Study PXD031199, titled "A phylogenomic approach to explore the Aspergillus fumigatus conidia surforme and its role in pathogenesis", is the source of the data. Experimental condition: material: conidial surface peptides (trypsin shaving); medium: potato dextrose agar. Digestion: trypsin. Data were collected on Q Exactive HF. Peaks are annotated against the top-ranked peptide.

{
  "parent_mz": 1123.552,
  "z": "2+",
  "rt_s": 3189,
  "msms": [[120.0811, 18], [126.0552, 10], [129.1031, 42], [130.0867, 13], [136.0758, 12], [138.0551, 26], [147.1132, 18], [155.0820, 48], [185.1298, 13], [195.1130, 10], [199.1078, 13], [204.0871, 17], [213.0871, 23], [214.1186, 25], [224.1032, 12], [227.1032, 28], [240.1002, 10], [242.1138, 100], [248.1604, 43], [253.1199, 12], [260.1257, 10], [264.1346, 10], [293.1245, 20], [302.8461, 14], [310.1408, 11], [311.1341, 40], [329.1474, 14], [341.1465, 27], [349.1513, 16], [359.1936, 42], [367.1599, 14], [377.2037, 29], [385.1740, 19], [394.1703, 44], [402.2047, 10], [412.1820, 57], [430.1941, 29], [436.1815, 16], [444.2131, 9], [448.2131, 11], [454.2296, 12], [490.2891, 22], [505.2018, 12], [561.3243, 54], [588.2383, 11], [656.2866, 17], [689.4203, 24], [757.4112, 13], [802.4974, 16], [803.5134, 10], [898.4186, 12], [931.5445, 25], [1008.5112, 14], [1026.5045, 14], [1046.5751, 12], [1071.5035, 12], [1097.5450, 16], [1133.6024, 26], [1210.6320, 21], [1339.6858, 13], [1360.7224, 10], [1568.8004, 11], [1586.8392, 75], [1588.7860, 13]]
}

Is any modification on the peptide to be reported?
Yes. Modification list: acetylation on the N-terminus.

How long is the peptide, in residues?
It contains 21 residues.

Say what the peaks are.
129.1031: y1-18, 130.0867: y1-17, 147.1132: y1, 213.0871: b2-18, 224.1032: internal PGS-18, 242.1138: internal PGS, 248.1604: y2, 310.1408: b3-18, 329.1474: internal PGSS, 341.1465: internal PEN, 359.1936: y3-18, 367.1599: b4-18, 377.2037: y3, 385.1740: b4, 430.1941: internal NLSD, 454.2296: internal PENL, 490.2891: y4, 561.3243: y5, 656.2866: internal PENLSD, 689.4203: y6, 802.4974: y7, 931.5445: y8, 1008.5112: y19^2+, 1046.5751: y9, 1133.6024: y10, 1360.7224: y12, 1568.8004: y14-18, 1586.8392: y14

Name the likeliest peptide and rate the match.
(+42.01)-STPGSSTPENLSDELKAIETK [almost certain, 99%]

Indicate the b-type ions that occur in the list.
b4.